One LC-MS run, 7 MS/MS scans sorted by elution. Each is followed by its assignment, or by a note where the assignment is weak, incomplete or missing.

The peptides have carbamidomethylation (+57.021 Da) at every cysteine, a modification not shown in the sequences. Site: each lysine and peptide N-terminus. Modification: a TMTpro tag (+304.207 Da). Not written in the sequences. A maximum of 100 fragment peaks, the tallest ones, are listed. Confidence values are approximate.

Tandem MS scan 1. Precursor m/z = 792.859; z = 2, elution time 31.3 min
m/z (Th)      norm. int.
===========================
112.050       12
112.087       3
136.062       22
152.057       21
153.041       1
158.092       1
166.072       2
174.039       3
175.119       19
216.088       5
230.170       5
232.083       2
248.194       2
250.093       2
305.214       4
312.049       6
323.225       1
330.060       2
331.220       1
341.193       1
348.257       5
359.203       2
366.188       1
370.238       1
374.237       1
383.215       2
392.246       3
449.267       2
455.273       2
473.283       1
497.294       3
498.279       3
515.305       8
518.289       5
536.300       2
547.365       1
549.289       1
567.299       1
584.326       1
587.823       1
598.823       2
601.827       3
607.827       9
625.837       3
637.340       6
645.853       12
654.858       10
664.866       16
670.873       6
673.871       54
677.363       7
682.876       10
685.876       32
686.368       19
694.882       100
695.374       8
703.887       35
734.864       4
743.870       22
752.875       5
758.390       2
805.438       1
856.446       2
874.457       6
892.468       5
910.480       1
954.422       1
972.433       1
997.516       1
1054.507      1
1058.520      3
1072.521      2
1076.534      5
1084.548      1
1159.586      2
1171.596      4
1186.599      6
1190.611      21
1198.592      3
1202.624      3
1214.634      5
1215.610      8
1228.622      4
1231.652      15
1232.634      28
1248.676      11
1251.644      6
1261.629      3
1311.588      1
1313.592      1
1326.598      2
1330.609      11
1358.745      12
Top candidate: SGS[Phospho]ISSS[Phospho]PSRR
ID confidence: 0.50
Other possibilities: SGSIS[Phospho]SS[Phospho]PSRR (0.20); SGSISS[Phospho]S[Phospho]PSRR (0.15)
Positional isomers that this scan does not fully resolve.
Peaks accounted for, taking the likeliest candidate: y1 175.119 | y2 331.220 | y4 515.305 | b1 392.246 | b2 449.267 | y1-NH3 158.092 | y4-H2O 497.294 | y4-NH3 498.279 | y5-H3PO4 584.326 | y7-H3PO4 758.390 | b3-H3PO4 518.289 | b6-H3PO4 805.438 | b7-H3PO4 972.433 | precursor-H3PO4++ 743.870 | Imm-R-NH3 112.087 | cleaved tag 305.214

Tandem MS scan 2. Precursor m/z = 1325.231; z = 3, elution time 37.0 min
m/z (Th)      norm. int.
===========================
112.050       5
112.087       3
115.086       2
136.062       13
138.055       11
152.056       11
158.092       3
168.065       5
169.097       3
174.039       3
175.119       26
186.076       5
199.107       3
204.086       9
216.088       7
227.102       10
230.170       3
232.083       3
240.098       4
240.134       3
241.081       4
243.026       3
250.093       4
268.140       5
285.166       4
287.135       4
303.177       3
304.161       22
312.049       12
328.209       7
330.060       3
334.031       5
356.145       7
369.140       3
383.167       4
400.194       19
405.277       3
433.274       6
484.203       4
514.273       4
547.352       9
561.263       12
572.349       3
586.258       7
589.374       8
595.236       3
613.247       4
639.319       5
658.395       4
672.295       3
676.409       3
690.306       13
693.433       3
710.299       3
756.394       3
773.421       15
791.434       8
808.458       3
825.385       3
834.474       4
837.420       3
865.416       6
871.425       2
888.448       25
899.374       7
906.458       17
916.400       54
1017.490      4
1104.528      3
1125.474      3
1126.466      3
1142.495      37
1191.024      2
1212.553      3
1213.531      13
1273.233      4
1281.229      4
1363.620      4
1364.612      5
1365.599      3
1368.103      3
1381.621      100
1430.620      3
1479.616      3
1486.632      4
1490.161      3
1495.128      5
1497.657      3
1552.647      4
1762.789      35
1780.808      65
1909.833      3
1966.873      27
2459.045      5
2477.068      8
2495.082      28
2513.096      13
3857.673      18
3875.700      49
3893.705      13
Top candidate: QRSDDES[Phospho]PSTSSGSSDADQRDPAAPEPEEQEER
ID confidence: 0.55
Other possibilities: QRSDDESPS[Phospho]TSSGSSDADQRDPAAPEPEEQEER (0.10); QRSDDESPSTS[Phospho]SGSSDADQRDPAAPEPEEQEER (0.05); QRSDDESPSTSSGSS[Phospho]DADQRDPAAPEPEEQEER (0.05)
Positional isomers that this scan does not fully resolve.
Peaks accounted for, taking the likeliest candidate: y1 175.119 | y2 304.161 | y4 561.263 | y5 690.306 | y7 916.400 | y9 1142.495 | y10 1213.531 | y12 1381.621 | y15 1780.808 | y17 1966.873 | b1 433.274 | b2 589.374 | b3 676.409 | b4 791.434 | b5 906.458 | y1-NH3 158.092 | y2-NH3 287.135 | y5-H2O 672.295 | y7-NH3 899.374 | y9-NH3 1125.474 | y12-H2O 1363.620 | y13-NH3 1479.616 | y15-H2O 1762.789 | b2-NH3 572.349 | b3-H2O 658.395 | b4-H2O 773.421 | b5-H2O 888.448 | b6-H2O 1017.490 | b7-H3PO4 1104.528 | b16-H3PO4 1909.833 | b21-H3PO4 2495.082 | a1 405.277 | internal PA 169.097 | internal PE-CO 199.107 | internal PE 227.102 | internal PAA 240.134 | internal QR 285.166 | internal EPE 356.145 | internal DQR 400.194 | internal PEEQ 484.203 | internal PEEQE 613.247 | internal PEPEEQ 710.299 | Imm-R-NH3 112.087 | y12-H2O isotope 1364.612

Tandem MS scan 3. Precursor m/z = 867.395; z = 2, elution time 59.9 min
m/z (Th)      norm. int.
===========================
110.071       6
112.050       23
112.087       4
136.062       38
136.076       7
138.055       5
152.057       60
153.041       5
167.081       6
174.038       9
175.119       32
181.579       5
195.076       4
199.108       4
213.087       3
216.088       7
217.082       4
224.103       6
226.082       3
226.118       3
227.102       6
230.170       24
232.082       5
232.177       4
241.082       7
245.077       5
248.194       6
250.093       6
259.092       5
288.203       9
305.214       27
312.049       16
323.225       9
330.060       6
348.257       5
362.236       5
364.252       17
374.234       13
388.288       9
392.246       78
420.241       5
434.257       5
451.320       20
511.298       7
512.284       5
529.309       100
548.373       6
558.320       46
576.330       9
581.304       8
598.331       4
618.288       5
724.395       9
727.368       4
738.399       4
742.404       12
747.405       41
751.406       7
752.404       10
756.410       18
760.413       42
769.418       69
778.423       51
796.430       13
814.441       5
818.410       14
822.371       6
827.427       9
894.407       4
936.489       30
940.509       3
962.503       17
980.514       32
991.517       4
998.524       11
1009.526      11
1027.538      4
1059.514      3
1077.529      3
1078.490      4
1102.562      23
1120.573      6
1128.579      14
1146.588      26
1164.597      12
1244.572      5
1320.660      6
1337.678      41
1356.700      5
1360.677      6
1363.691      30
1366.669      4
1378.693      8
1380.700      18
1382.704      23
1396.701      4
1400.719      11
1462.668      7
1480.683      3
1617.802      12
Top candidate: SPS[Phospho]PSPTS[Phospho]PGSLR
ID confidence: 0.80
Other possibilities: S[Phospho]PSPSPTS[Phospho]PGSLR (0.15)
Positional isomers that this scan does not fully resolve.
Peaks accounted for, taking the likeliest candidate: y1 175.119 | y2 288.203 | y5 529.309 | y8 894.407 | y10 1078.490 | b1 392.246 | y5-H2O 511.298 | y5-NH3 512.284 | y6-H3PO4 598.331 | y8-H3PO4 796.430 | y10-H3PO4 980.514 | y12-H3PO4 1244.572 | b3-H3PO4 558.320 | b5-H3PO4 742.404 | b5-H2O 822.371 | b7-H3PO4 940.509 | a1 364.252 | precursor-H3PO4++ 818.410 | Imm-R-NH3 112.087 | cleaved tag 305.214

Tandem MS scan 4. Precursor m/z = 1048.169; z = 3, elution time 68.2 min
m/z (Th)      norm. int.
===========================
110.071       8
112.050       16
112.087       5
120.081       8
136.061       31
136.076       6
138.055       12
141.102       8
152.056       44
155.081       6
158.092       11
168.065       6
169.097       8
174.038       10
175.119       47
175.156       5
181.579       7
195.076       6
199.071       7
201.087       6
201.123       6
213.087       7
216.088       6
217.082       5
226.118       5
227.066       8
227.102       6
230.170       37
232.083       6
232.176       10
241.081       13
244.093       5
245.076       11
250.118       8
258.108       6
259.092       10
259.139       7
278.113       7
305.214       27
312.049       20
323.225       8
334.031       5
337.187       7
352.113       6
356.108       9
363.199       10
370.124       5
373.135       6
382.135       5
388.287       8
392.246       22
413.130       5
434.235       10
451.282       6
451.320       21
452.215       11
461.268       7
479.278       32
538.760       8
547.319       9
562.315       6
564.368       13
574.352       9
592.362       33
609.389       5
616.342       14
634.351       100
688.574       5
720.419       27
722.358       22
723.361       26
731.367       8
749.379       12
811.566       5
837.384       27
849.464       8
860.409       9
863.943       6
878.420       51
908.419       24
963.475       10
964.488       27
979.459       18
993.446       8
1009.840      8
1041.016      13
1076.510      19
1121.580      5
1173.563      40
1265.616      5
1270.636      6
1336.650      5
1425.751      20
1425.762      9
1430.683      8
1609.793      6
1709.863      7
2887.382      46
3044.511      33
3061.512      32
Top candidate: SSIQEDGVS[Phospho]EVSDKDEDSLASTR
ID confidence: 0.50
Other possibilities: SSIQEDGVSEVS[Phospho]DKDEDSLASTR (0.45)
Positional isomers that this scan does not fully resolve.
Peaks accounted for, taking the likeliest candidate: y1 175.119 | y3 363.199 | y4 434.235 | y5 547.319 | y6 634.351 | y7 749.379 | y8 878.420 | y9 993.446 | y10 1425.751 | y13++ 863.943 | b1 392.246 | b2 479.278 | b3 592.362 | b4 720.419 | b5 849.464 | b6 964.488 | y1-NH3 158.092 | y2-NH3 259.139 | y6-H2O 616.342 | y7-H2O 731.367 | y8-H2O 860.409 | y12-H2O 1609.793 | y13-NH3 1709.863 | y17-H3PO4++ 1041.016 | b2-H2O 461.268 | b3-H2O 574.352 | a2 451.282 | a3 564.368 | internal QED 373.135 | Imm-R-NH3 112.087 | cleaved tag 305.214

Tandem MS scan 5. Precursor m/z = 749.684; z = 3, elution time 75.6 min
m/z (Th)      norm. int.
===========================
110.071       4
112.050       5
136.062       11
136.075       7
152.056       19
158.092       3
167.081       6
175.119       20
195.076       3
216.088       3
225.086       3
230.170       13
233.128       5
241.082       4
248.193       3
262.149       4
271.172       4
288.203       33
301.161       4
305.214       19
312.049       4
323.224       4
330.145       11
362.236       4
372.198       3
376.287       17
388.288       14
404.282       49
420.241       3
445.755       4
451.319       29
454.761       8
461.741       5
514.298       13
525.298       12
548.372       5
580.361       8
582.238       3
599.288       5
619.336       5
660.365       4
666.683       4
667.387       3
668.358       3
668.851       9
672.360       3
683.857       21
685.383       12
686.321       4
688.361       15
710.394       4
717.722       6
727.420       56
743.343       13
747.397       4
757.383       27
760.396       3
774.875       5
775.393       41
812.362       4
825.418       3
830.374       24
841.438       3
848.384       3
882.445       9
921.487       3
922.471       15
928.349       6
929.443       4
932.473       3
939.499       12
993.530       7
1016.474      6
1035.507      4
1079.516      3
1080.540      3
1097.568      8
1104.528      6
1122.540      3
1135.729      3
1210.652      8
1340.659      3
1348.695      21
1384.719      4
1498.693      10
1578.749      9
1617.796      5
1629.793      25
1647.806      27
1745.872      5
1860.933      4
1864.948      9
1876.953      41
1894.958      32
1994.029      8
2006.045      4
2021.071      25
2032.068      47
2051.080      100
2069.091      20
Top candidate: VPS[Phospho]DSS[Phospho]LGTPDGRPELR
ID confidence: 0.65
Other possibilities: VPS[Phospho]DS[Phospho]SLGTPDGRPELR (0.35)
Positional isomers that this scan does not fully resolve.
Peaks accounted for, taking the likeliest candidate: y1 175.119 | y2 288.203 | y4 514.298 | y6 727.420 | y8 939.499 | y10 1097.568 | y11 1210.652 | b1 404.282 | y1-NH3 158.092 | y6-NH3 710.394 | y7-NH3 825.418 | y8-H2O 921.487 | y8-NH3 922.471 | y8-NH3++ 461.741 | y10-NH3 1080.540 | y13-H3PO4++ 683.857 | b4-H3PO4 685.383 | a1 376.287 | cleaved tag 305.214

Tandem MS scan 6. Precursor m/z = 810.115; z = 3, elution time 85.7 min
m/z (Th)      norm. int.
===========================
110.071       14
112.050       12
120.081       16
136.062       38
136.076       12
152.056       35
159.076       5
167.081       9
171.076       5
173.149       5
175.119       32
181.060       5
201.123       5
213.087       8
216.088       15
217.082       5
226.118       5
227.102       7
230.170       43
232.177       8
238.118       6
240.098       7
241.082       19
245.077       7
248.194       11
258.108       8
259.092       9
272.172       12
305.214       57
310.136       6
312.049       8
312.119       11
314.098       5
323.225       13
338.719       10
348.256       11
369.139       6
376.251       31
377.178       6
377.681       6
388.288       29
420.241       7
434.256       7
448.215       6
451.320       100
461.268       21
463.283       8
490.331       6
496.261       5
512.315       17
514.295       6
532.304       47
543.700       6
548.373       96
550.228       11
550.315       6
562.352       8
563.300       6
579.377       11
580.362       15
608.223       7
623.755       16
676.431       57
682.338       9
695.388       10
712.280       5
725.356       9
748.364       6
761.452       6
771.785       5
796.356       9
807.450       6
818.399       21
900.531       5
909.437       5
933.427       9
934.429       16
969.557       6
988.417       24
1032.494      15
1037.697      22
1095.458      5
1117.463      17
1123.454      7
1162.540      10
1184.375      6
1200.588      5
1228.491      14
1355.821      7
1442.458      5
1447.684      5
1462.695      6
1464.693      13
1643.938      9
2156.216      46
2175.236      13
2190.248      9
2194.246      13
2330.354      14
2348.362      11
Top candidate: ASS[Phospho]PSLFSTEGKPK
ID confidence: 0.80
Other possibilities: ASSPS[Phospho]LFSTEGKPK (0.10)
Positional isomers that this scan does not fully resolve.
Peaks accounted for, taking the likeliest candidate: y1 451.320 | y2 548.373 | y4 1037.697 | b1 376.251 | b2 463.283 | b3-H3PO4 532.304 | b5-H2O 796.356 | b6-H2O 909.437 | a1 348.256 | Imm-F 120.081 | cleaved tag 305.214

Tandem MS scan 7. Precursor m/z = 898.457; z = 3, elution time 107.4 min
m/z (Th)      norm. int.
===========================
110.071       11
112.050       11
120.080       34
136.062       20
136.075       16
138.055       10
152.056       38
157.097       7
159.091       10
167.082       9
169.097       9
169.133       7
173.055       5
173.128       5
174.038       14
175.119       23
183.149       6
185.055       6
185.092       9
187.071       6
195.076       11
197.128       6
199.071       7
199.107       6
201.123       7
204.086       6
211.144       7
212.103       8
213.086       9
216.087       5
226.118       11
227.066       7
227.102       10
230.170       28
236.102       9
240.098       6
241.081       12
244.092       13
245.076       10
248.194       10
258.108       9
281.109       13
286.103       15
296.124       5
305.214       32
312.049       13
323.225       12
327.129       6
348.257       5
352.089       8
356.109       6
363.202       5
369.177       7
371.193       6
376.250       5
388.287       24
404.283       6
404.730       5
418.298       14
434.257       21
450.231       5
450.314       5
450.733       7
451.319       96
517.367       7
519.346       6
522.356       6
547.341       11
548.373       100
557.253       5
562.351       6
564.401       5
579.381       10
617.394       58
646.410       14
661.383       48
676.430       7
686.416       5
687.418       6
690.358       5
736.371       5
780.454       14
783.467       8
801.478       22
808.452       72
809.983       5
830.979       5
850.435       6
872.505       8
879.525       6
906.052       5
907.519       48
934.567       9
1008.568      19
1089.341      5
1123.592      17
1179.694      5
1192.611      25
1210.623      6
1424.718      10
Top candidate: ELNFVTDSVDQELPSS[Phospho]PK
ID confidence: 0.95
Cleavages seen: 12 of 17
Residues the ladder does not order: V9-D10, Q11-L13, P14-S16
Peaks accounted for: y1 451.319 | y2 548.373 | y5++ 450.231 | b1 434.257 | b2 547.341 | b3 661.383 | b4 808.452 | b5 907.519 | b6 1008.568 | b7 1123.592 | b8 1210.623 | b10 1424.718 | y3-H3PO4 617.394 | y5-H3PO4 801.478 | b8-H2O 1192.611 | a2 519.346 | a4 780.454 | a5 879.525 | internal PS-CO 157.097 | internal PS-H2O 167.082 | internal VT-CO 173.128 | internal LP-CO 183.149 | internal PS 185.092 | internal VT 201.123 | internal LP 211.144 | internal QE-H2O 240.098 | internal DQ 244.092 | internal QE 258.108 | internal PSS[Phospho] 352.089 | internal QEL 371.193 | Imm-F 120.080 | cleaved tag 305.214

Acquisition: Sampled organism(s): Mus musculus. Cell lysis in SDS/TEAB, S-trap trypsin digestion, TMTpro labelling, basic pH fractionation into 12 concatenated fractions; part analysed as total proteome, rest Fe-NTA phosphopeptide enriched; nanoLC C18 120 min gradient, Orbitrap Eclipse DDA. Sample details: material: chondrocytes; extract: phosphopeptide enriched (Fe-NTA); fraction: 06. Digestion of the proteins employed trypsin.